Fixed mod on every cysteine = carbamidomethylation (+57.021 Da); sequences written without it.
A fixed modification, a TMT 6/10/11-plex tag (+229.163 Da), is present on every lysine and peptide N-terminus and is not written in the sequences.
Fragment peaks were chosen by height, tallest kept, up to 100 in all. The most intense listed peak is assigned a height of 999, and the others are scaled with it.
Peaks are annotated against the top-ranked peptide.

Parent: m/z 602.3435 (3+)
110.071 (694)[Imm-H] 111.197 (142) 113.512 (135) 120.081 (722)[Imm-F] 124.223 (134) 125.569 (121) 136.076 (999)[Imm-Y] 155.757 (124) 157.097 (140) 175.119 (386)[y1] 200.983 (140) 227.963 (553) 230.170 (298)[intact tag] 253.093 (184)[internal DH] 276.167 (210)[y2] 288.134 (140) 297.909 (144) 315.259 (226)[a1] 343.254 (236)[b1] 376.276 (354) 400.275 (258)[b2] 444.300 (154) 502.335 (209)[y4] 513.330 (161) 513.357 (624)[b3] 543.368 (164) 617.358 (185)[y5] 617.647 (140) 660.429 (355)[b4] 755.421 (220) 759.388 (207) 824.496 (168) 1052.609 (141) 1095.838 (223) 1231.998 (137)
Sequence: LGLFYLDHDLITR, 0.99
Mass error: +0.0 ppm | Intensity explained: 59% | Backbone bonds with an ion: 8 of 12 | Taxon: Drosophila melanogaster | Measured neutral mass: 1804.009 Da | Order not shown by the fragments: Y5-H8

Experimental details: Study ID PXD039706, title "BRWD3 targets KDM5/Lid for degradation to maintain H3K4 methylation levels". The sample is from Drosophila melanogaster. The sample: material: embryos; time: 18-24 h after egg laying; extract: anti-HA immunoprecipitation; mixed conditions: BRWD3-HA IP and Oregon-R control IP, 3 replicates each. The protein sample was treated with trypsin for digestion. Spectra from Orbitrap Fusion, fragmentation method HCD.